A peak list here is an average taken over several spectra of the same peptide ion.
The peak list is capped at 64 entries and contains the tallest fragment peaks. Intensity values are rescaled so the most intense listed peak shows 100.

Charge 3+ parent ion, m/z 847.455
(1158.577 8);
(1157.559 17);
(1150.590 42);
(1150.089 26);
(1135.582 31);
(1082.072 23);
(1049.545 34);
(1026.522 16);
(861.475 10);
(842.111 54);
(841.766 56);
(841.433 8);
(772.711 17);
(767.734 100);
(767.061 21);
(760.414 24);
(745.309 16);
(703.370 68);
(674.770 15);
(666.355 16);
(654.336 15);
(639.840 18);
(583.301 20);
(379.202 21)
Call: LQHSTVLYLNHVIADFAEALASK
Chance of being right: 0.60
Ion assignments:
ion	m/z
b12²⁺	703.370
prec-NH3³⁺	841.766
prec-NH3³⁺ M+1	842.111
y21²⁺ M+1	1150.590
y11	1135.582
y21²⁺	1150.089
b3	379.202
y21³⁺	767.061
b6	666.355
b18²⁺	1026.522
prec-H2O³⁺	841.433

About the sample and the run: The sample material stems from Zea mays. Which fragmentation method? CID.